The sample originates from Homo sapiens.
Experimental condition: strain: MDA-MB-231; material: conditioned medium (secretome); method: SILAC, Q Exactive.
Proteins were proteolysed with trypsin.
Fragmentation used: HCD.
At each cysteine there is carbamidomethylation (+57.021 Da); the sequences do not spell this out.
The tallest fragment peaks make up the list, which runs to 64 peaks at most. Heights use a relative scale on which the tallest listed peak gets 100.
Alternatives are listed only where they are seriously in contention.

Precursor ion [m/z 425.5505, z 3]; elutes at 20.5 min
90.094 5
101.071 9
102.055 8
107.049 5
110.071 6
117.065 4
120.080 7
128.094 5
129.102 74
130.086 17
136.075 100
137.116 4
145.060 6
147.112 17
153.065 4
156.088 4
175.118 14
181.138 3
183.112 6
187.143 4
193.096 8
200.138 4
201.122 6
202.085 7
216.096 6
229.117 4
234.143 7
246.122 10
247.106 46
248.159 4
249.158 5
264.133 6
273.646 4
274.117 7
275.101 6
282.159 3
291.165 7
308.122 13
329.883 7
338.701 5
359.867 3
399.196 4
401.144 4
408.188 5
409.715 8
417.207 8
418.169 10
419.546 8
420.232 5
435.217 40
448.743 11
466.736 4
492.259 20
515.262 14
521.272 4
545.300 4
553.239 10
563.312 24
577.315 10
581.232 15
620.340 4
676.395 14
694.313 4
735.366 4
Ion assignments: y1 +K = 147.11, y2 +S = 234.14, y3 +G = 291.17, y5 +GS = 435.22, y6 +K = 563.31, y6^2+ = 282.16, y7 +L = 676.40, y7^2+ = 338.70, y8^2+ +Y = 420.23, y9^2+ +G = 448.74, y10^2+ +S = 492.26, y1-H2O = 129.10, y1-NH3 = 130.09, y5-H2O = 417.21, y6-H2O = 545.30, y6-NH3^2+ = 273.65, b2-H2O = 274.12, b2-NH3 = 275.10, b4-H2O = 418.17, b5-H2O = 581.23, b6-H2O = 694.31, a1 = 101.07, a2 = 264.13, prec-H2O^3+ = 419.55, internal-SG-CO = 117.07, internal-SG = 145.06, internal-YSG = 308.12, immonium Y = 136.08
Proposed sequence: QYSGYLKGSGSK (confidence 99%)
Modified residues: none
Calculated mass: 1273.6303 Da
Precursor error: -0.5 ppm
Organism: Homo sapiens
Neutral mass: 1273.630 Da